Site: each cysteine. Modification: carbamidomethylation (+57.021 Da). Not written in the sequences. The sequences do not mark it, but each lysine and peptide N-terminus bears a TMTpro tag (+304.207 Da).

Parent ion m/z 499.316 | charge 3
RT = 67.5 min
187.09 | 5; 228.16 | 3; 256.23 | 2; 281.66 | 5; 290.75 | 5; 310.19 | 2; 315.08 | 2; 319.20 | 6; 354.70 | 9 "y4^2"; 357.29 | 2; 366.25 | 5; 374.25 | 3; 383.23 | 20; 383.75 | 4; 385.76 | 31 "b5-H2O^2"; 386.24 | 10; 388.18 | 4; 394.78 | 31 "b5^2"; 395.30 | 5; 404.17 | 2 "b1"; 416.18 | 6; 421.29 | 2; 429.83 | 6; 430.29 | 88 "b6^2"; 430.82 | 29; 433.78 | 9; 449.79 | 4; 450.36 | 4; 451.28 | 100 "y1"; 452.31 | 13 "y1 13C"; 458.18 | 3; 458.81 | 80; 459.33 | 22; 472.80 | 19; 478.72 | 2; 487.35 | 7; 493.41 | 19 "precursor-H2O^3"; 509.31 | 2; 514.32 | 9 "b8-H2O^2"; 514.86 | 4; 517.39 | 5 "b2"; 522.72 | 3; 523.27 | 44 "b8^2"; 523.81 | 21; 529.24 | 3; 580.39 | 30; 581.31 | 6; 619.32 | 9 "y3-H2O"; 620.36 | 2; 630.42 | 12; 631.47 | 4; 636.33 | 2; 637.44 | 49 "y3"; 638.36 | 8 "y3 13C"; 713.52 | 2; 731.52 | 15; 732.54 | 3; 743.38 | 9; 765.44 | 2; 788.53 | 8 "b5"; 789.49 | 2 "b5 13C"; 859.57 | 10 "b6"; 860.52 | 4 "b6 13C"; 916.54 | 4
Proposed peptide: VLVTAADAK
Estimated probability: 0.99
Monoisotopic mass: 1494.9267 Da
Bonds covered: 5 of 8
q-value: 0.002
Protein's organism: Streptomyces formicae
Residues whose order the peaks leave open: V3-A5, D7-A8

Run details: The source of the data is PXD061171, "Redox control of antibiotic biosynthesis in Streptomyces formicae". Source organism: Streptomyces formicae. Sample conditions: material: whole-cell biomass; medium: SFM agar; time: 5 days growth. Proteins were subjected to digestion with trypsin. Data were collected with CID fragmentation on Orbitrap Eclipse. Fragment tolerance: 0.5 m/z.